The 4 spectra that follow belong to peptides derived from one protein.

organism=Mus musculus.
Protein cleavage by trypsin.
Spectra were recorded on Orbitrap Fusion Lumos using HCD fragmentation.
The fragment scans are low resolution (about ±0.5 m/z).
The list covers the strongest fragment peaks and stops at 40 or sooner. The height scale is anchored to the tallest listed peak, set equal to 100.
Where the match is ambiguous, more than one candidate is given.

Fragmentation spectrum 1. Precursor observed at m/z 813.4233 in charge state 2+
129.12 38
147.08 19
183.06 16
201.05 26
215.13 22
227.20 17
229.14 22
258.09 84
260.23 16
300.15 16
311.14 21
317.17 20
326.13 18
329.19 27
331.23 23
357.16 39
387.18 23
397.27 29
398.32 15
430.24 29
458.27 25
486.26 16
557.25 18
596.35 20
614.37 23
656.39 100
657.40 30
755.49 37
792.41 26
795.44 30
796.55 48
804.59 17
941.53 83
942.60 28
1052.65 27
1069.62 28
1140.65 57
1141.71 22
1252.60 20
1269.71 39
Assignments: 656.39 y6; 258.09 b3; 941.53 y9; 1140.65 y11; 1269.71 y12; 357.16 b4; 129.12 b2 or y1-H2O; 755.49 y7; 657.40 y6 M+1; 430.24 y4; 942.60 y9 M+1; 1069.62 y10; 1052.65 y10-NH3; 329.19 a4; 458.27 a5; 331.23 y3; 1141.71 y11 M+1; 1252.60 y12-NH3; 147.08 y1; 557.25 b6; 804.59 prec-H2O 2+; 260.23 y2; 486.26 b5
Assignment: GAEVEAQGEVPEVALK [99%]

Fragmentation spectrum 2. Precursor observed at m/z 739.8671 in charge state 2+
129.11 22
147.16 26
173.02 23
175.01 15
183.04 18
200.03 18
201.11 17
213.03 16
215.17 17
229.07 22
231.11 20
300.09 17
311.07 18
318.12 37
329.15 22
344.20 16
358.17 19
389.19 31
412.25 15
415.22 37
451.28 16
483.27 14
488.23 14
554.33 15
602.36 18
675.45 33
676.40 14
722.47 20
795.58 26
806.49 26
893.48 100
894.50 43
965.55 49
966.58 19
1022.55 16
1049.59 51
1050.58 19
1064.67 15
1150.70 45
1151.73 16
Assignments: 893.48 y10; 1049.59 y12; 1150.70 y13; 894.50 y10 M+1; 318.12 y4; 675.45 y15 2+; 389.19 y5; 806.49 y9; 147.16 y1; 173.02 a2; 329.15 b3; 129.11 y1-H2O; 1050.58 y12 M+1; 311.07 b3-H2O; 602.36 y7; 183.04 b2-H2O; 201.11 b2; 1151.73 y13 M+1; 412.25 b4-H2O; 488.23 y6
Assignment: EAQTGVSGFNVAGGGK [99%]

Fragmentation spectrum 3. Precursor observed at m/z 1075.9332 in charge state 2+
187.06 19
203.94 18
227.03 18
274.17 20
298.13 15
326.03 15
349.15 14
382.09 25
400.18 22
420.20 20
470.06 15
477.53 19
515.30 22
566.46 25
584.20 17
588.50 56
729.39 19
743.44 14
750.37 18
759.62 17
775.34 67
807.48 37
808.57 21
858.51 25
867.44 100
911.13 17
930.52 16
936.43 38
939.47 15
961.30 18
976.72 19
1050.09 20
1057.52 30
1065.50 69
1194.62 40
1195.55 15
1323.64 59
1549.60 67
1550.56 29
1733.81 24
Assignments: 867.44 y17 2+; 1065.50 y11; 1549.60 y15; 775.34 y15 2+; 1323.64 y13; 1194.62 y12; 936.43 y10; 807.48 y9; 1550.56 y15 M+1; 858.51 y17-H2O 2+; 1733.81 y17; 515.30 b6; 400.18 b5-H2O; 808.57 y9 M+1; 274.17 b3; 420.20 y4; 750.37 y8; 584.20 b7-H2O; 911.13 y18 2+; 930.52 y19-H2O 2+; 939.47 b10-H2O; 1195.55 y12 M+1; 349.15 y3
Assignment: SGEGSPSPEEEEEGSGEGASSR [99%]

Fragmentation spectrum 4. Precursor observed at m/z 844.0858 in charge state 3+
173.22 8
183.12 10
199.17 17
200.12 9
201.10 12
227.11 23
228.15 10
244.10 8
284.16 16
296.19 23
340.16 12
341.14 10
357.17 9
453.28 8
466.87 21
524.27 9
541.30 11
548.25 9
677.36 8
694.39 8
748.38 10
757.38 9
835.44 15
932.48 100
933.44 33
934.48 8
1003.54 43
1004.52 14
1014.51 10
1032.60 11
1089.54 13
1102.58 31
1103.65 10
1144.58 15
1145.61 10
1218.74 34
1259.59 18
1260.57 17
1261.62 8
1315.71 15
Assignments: 932.48 y10; 1003.54 y11; 933.44 y10 M+1; 1102.58 y12; 466.87 y10 2+; 835.44 y9; 1315.71 b13; 1004.52 y11 M+1; 1089.54 b11; 340.16 b3-NH3; 541.30 b5; 1032.60 b10; 1103.65 y12 M+1; 1014.51 b10-H2O; 748.38 y8; 757.38 b7-H2O; 524.27 b5-NH3; 548.25 y6; 357.17 b3; 677.36 y7; 453.28 b4-NH3; 244.10 y2-H2O
Assignment: QVELASFGEAGPEIVAPSAEGTAGSR [99%]

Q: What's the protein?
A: Periaxin (Prx, O55103).

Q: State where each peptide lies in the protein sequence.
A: EAQTGVSGFNVAGGGK (24-39), GAEVEAQGEVPEVALK (341-356), QVELASFGEAGPEIVAPSAEGTAGSR (1095-1120), SGEGSPSPEEEEEGSGEGASSR (1279-1300).

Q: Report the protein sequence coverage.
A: 6% of the protein: 80 of 1391 residues.